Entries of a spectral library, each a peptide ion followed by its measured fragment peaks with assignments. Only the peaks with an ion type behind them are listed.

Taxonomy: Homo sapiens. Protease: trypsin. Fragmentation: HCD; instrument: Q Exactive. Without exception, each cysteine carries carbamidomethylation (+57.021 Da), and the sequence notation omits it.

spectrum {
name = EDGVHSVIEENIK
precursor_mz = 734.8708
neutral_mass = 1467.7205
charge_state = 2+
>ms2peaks
110.072,832 [imm(H)] 129.103,450 [y(1)-18] 130.087,349 [y(1)-17]
147.114,677 [y(1)] 200.140,42 [int NI-28] 225.099,88 [int HS]
227.067,144 [b(2)-18] 228.135,58 [int NI] 243.136,51 [int IE]
260.199,222 [y(2)] 284.089,62 [b(3)-18] 294.156,49 [int GVH]
302.101,324 [b(3)] 357.214,75 [y(3)-17] 373.175,116 [a(4)]
374.241,301 [y(3)] 401.166,42 [b(4)] 486.220,60 [int IEEN]
503.288,201 [y(4)] 510.233,162 [a(5)] 520.216,201 [b(5)-18]
525.783,277 [y(9)-18^2] 534.791,690 [y(9)^2] 538.230,332 [b(5)]
596.276,45 [b(11)-18^2] 597.267,46 [a(6)] 603.824,46 [y(11)-18^2]
604.329,53 [y(11)-17^2] 605.281,60 [b(11)^2] 607.249,203 [b(6)-18]
612.837,268 [y(11)^2] 625.261,227 [b(6)] 632.326,196 [y(5)]
670.344,126 [y(12)^2] 696.337,67 [a(7)] 706.323,304 [b(7)-18]
724.331,230 [b(7)] 725.865,999 [parent-18^2] 745.415,478 [y(6)]
819.401,208 [b(8)-18] 837.407,298 [b(8)] 844.484,383 [y(7)]
931.514,971 [y(8)] 948.455,185 [b(9)-18] 966.464,241 [b(9)]
1068.576,621 [y(9)] 1077.483,167 [b(10)-18] 1095.511,271 [b(10)]
1191.532,195 [b(11)-18] 1209.546,458 [b(11)] 1322.629,126 [b(12)]
}
Reliability: very strong, 99%